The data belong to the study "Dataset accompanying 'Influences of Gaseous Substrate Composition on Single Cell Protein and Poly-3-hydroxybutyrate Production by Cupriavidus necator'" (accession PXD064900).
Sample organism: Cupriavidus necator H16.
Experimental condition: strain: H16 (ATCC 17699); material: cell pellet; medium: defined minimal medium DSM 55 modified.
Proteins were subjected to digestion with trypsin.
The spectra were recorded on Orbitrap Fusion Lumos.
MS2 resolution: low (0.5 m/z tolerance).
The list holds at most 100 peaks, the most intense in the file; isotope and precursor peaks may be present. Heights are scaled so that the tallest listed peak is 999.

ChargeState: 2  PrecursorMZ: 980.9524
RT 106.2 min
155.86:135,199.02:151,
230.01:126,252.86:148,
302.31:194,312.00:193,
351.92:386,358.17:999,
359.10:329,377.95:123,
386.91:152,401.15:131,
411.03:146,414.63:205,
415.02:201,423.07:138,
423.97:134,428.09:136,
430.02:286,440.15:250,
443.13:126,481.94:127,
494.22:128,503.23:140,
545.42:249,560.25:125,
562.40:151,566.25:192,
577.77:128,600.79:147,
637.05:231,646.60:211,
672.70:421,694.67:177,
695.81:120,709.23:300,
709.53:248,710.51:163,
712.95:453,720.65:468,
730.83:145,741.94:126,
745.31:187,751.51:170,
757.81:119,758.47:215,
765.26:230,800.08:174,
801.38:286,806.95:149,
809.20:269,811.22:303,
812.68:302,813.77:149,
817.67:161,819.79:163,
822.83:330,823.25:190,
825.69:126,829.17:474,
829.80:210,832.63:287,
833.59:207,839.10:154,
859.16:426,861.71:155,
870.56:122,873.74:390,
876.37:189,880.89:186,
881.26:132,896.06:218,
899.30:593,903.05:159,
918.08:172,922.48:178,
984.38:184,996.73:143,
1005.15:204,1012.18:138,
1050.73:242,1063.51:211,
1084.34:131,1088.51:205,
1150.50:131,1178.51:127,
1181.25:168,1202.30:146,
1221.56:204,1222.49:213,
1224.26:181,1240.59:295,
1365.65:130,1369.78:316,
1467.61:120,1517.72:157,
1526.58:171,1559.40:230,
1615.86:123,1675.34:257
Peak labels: 358.17 = y4 | 562.40 = y6 +GF | 709.23 = y7 +M[Oxidation] | 1150.50 = y12 | 1221.56 = y13 +A | 1467.61 = y15 +VF | 494.22 = b5 | 811.22 = b8 +VFA | 359.10 = y4 13C
Call: ASMGM[Oxidation]VFAGDGIVM[Oxidation]GFPGGK (confidence 0.55) or ASM[Oxidation]GMVFAGDGIVM[Oxidation]GFPGGK (confidence 0.35)
Same sequence; the site is what is uncertain.
Observed mass: 1959.890 Da